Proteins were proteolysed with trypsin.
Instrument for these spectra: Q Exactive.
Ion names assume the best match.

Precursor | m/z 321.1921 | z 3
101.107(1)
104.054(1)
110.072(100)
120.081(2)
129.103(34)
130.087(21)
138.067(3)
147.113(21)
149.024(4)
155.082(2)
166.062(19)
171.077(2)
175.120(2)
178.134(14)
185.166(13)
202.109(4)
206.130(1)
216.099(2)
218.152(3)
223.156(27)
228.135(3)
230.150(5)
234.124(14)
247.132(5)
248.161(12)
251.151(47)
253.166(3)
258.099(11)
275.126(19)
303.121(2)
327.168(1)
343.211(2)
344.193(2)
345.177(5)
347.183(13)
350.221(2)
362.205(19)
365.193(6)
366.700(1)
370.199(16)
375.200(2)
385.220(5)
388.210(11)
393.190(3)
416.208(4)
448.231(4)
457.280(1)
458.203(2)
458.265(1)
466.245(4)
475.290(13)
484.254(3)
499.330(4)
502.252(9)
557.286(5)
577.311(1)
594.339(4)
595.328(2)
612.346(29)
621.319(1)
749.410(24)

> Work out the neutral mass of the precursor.
960.554 Da, obtained as 3 × (m/z − 1.00728).

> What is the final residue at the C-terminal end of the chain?
Lysine, symbol K.

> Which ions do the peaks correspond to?
110.072 → imm H
251.151 → int. LH
129.103 → y1-H2O
612.346 → y5
223.156 → int. LH-CO
749.410 → y6
147.113 → y1
130.087 → y1-NH3
275.126 → int. HH
362.205 → y3
475.290 → y4
185.166 → a2
248.161 → y2
388.210 → int. LHH
502.252 → int. HHLN
365.193 → int. HLN
247.132 → int. HH-CO
345.177 → y3-NH3
230.150 → y2-H2O
594.339 → y5-H2O
466.245 → int. HLNT
228.135 → int. LN
350.221 → b3
216.099 → int. NT
595.328 → y5-NH3
344.193 → y3-H2O
101.107 → imm K
458.265 → y4-NH3
457.280 → y4-H2O

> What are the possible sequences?
VLHHLNTK, very high

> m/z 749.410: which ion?
That's y6 at m/z 749.410, in other words the last 6 residues (HHLNTK), charge 1+.

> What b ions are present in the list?
b3.

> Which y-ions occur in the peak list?
y1, y2, y3, y4, y5 and y6.

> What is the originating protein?
Cytoplasmic filament protein A (cfpA, Q9RR47, Treponema phagedenis), residues 49 to 56.